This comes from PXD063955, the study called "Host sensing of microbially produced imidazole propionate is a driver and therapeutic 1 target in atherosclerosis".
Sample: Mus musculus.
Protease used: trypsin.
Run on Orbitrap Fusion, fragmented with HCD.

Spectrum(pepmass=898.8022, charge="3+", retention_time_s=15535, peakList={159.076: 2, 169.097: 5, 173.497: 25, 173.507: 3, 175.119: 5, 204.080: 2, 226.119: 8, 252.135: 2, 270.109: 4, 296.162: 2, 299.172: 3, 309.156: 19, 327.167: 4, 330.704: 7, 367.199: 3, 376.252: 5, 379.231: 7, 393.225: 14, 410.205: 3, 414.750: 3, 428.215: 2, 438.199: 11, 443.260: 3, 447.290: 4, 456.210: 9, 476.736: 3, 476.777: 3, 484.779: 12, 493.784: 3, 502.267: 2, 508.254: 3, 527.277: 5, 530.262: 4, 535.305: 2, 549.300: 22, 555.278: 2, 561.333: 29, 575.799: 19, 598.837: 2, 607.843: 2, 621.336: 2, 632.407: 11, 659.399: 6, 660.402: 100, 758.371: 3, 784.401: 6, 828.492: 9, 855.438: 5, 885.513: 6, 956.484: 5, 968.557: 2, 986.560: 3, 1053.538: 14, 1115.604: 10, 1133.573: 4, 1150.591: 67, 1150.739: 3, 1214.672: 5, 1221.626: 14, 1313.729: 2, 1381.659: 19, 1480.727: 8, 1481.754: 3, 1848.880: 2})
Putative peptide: [+304.2071]-AANVPAGTEVVC[+57.0215]APPTAYIDFAR
Reliability: 0.99
Molecular formula: C114[13C]7H189N29[15N]2O36S
Calculated mass: 2693.3808 Da
Error: +1.5 ppm
Backbone bonds with an ion: 20 of 22
Protein: Triosephosphate isomerase (Tpi1, P17751)
Residues: 31-53
Specificity: one end was not made by the enzyme
Order not shown by the fragments: P5-A6, F21-A22
Fragment matches:
159.076 → internal-GT
169.097 → internal-PA
175.119 → y1
226.119 → internal-PAG
296.162 → internal-PPT
327.167 → internal-PAGT
367.199 → internal-APPT
376.252 → b1
393.225 → y3
447.290 → b2
456.210 → internal-PAGTE
508.254 → y4
527.277 → y9 2+
530.262 → internal-PPTAY
555.278 → internal-PAGTEV
561.333 → b3
575.799 → y10 2+
621.336 → y5
632.407 → a4
660.402 → b4
784.401 → y6
828.492 → b6
855.438 → y7
885.513 → b7
956.484 → y8
968.557 → b8-H2O
986.560 → b8
1053.538 → y9
1115.604 → b9
1133.573 → y10-NH3
1150.591 → y10
1214.672 → b10
1221.626 → y11
1313.729 → b11
1381.659 → y12
1480.727 → y13